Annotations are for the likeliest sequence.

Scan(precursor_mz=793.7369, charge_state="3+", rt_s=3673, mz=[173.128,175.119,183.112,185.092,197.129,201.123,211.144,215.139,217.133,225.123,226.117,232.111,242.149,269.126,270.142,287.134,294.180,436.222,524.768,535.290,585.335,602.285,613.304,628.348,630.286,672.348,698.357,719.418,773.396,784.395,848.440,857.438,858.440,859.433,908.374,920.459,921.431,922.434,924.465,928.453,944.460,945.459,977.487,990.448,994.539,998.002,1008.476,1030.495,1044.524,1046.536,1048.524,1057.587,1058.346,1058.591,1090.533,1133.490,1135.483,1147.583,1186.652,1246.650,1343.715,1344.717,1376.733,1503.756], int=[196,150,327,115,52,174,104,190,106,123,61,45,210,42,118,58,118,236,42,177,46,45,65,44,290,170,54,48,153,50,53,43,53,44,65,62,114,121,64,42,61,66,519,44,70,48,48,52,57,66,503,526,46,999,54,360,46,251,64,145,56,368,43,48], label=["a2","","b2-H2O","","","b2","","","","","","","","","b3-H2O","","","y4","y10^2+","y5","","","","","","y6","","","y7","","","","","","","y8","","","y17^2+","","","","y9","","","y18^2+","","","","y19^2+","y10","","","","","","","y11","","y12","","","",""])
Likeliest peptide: VTSPFTENKEVVAGFTHVGTMK
P(correct): 99%
Modifications: none
Molecular formula: C106H167N27O33S
Calculated monoisotopic mass: 2378.1940 Da
Error: -2.2 ppm
Bond coverage: 13 of 21
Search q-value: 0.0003

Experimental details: This one is from Dreissena polymorpha. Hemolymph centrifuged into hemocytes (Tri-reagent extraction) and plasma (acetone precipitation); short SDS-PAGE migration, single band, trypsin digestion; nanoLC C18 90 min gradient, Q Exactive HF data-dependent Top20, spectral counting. Proteolysis was carried out with trypsin. Note that the instrument was Q Exactive HF.